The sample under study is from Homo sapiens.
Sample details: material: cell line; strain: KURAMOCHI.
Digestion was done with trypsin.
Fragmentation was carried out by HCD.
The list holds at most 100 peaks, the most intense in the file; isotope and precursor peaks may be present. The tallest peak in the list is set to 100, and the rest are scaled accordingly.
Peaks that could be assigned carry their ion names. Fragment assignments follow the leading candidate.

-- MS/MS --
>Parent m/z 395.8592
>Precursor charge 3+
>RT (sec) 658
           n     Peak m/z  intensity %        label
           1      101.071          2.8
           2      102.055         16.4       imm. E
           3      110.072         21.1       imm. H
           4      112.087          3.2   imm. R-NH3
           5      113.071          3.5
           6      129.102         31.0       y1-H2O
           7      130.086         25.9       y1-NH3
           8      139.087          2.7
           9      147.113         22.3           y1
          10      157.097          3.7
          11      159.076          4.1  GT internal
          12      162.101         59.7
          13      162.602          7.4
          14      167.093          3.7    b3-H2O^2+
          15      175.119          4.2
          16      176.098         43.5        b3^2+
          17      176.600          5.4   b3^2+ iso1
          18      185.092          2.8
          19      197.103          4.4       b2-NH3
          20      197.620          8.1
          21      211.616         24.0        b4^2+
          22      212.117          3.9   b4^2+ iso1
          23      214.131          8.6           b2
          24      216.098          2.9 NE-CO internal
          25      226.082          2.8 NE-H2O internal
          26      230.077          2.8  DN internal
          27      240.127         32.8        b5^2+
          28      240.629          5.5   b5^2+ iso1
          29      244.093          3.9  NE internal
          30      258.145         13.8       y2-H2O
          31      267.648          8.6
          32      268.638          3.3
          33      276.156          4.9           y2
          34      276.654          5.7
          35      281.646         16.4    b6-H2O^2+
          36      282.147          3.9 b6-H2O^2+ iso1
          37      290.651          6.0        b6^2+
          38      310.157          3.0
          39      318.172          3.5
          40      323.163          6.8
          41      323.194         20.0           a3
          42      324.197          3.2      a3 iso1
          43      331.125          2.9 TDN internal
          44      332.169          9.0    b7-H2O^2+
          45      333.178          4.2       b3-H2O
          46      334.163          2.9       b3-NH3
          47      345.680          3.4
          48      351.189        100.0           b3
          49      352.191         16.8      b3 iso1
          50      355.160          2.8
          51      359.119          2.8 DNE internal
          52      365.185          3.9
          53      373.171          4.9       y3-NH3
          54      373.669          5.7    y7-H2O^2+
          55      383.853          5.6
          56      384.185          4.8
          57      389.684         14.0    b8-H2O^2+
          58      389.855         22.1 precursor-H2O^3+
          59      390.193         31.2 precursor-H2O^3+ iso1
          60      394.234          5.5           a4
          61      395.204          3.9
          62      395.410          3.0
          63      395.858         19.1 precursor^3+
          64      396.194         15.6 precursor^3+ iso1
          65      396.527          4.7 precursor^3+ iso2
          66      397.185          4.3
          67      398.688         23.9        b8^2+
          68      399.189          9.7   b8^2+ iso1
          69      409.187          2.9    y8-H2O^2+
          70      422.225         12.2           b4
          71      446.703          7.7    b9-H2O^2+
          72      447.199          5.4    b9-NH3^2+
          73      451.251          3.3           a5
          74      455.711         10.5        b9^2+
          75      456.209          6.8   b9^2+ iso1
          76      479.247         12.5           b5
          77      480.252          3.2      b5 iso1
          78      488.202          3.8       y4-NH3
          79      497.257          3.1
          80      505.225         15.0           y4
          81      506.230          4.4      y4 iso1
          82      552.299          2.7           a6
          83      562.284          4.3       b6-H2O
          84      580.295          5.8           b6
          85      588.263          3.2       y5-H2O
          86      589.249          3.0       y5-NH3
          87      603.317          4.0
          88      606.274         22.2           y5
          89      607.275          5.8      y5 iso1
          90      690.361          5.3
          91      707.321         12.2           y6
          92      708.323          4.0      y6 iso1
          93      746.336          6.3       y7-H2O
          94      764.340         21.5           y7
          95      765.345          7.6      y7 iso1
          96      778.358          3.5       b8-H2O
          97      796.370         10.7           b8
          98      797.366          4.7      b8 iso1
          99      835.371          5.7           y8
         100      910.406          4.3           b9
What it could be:
* RGHAGTTDNEK (prob. 99%)
PTMs: none; Chemical formula: C46H76N18O19; Bond coverage: 9 of 10; From protein: Myosin light chain kinase, smooth muscle (MYLK, Q15746); Protein positions: 1079-1089; Measured neutral mass: 1184.556 Da